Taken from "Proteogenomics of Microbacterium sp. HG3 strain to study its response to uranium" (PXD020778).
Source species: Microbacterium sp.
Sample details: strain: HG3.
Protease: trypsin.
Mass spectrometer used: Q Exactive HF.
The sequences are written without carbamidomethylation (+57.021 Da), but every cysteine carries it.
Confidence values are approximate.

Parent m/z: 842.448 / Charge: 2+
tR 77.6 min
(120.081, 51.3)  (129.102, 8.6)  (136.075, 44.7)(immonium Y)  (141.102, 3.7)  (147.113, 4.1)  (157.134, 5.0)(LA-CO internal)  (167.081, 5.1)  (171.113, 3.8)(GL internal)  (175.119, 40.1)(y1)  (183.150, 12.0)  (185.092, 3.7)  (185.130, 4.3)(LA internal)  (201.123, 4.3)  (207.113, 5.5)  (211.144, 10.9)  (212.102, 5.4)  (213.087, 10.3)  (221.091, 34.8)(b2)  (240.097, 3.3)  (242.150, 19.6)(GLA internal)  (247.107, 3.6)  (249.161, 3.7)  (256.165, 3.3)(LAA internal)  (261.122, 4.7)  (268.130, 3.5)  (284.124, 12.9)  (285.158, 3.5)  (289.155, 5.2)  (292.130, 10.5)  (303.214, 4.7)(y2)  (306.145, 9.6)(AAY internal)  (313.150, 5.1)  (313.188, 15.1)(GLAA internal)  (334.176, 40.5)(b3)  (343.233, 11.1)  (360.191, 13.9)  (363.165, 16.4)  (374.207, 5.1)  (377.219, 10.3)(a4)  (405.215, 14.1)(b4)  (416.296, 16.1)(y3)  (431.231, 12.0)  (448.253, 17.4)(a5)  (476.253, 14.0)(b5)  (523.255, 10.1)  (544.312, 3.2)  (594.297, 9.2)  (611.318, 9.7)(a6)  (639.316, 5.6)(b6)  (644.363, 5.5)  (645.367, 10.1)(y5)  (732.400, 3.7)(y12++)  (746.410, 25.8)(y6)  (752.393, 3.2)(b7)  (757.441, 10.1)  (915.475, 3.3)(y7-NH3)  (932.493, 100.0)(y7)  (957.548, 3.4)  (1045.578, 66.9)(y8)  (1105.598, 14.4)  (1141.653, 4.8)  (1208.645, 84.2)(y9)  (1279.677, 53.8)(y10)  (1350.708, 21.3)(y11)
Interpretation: YGLAAYIWTNDLKR (99%)
Modified residues: none
Molecular formula: C79H118N20O21
Calculated mass: 1682.8780 Da
Explained intensity: 70%
Cleavages seen: 11 of 13
Measured neutral mass: 1682.881 Da
Stretches of unproven order: Y1-G2, N10-D11